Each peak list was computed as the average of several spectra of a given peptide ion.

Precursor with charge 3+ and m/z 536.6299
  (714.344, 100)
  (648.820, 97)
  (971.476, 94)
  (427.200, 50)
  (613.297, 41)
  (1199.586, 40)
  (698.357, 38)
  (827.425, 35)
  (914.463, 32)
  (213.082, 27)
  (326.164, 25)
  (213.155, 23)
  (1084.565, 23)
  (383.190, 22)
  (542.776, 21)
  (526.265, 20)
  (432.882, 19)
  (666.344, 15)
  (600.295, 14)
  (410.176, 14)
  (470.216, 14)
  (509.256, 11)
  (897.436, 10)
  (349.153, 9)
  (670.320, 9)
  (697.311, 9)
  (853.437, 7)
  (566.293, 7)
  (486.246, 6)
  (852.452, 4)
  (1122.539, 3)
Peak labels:
427.200,y3
526.265,y4
613.297,y5
714.344,y6
827.425,y7
914.463,y8
971.476,y9
486.246,y9++
1084.565,y10
542.776,y10++
1199.586,y11
600.295,y11++
648.820,y12++
432.882,y12+++
698.357,y13++
213.155,b2
410.176,y3-NH3
697.311,y6-NH3
897.436,y8-NH3
213.082,internal PD
326.164,internal PDL
383.190,internal PDLG
470.216,internal PDLGS
First choice: VLVPDLGSLTSVHDR (prob. 99%)
Modified residues: none
Molecular formula: C70H118N20O23
Calculated monoisotopic mass: 1606.8679 Da
Share of listed intensity explained: 92%
Backbone bonds with an ion: 11 of 14

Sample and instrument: Species sampled: Zea mays. The data were collected using CID fragmentation.